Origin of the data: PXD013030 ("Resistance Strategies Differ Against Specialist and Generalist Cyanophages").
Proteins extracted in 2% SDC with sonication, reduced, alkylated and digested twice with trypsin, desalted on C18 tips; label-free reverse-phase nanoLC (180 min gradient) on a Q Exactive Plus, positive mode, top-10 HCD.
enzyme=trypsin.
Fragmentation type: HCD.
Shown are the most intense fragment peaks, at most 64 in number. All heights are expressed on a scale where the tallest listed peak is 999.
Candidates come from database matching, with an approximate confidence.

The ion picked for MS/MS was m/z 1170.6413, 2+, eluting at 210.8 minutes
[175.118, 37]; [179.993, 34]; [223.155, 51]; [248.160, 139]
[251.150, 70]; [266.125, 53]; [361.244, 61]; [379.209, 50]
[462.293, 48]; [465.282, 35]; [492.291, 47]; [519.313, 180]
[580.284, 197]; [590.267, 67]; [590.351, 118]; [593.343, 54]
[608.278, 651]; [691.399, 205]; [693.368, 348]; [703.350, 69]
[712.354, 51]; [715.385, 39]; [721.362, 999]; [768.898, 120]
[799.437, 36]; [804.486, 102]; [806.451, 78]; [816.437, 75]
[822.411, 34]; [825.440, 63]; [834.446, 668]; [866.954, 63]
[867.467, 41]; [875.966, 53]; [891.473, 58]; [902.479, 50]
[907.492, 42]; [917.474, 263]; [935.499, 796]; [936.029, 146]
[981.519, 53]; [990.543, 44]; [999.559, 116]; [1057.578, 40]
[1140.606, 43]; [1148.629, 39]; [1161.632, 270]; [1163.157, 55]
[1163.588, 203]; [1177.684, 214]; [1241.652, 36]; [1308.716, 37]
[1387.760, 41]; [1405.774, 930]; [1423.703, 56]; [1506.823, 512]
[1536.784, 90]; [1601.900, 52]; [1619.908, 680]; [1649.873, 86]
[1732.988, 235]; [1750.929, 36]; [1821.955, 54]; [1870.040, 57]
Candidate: no peptide assigned